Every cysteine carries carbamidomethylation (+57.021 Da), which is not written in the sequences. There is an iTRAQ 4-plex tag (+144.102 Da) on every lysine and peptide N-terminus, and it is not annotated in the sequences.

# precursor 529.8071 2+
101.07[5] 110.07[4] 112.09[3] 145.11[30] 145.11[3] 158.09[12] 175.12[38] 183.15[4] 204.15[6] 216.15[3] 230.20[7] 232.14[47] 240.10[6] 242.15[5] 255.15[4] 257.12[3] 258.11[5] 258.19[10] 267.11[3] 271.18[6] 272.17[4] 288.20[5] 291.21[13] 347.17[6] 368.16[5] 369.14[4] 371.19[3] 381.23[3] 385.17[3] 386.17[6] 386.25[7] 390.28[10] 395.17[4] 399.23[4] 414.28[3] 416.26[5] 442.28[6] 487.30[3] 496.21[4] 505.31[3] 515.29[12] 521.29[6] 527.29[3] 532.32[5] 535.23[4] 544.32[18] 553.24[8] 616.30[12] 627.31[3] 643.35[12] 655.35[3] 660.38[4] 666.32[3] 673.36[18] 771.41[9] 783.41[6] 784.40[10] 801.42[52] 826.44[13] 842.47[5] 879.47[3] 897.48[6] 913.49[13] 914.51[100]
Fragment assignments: imm(Q) at 101.07, imm(R-NH3) at 112.09, whole tag at 145.11, y1-NH3 at 158.09, y1 at 175.12, a1 at 230.20, b1 at 258.19, y2-NH3 at 271.18, y2 at 288.20, internal QEQ-H2O at 368.16, internal QEQ at 386.17, b2 at 386.25, y3-NH3 at 399.23, y3 at 416.26, a3 at 487.30, b3 at 515.29, prec-NH3++ at 521.29, y4-NH3 at 527.29, y4 at 544.32, b4 at 643.35, y5-H2O at 655.35, y5 at 673.36, b5 at 771.41, y6-H2O at 783.41, y6-NH3 at 784.40, y6 at 801.42
Best hit: LQEQQLR [99%]
Theoretical neutral mass: 1057.6002 Da; Precursor mass error: -0.5 ppm; Neutral mass: 1057.600 Da

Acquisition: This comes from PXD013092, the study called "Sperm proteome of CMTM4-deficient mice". The analysed material came from Mus musculus. Experimental condition: material: sperm; itraq mix: Cmtm4 knockout and wild type. The proteins were cleaved with trypsin. The measurements were made on Q Exactive.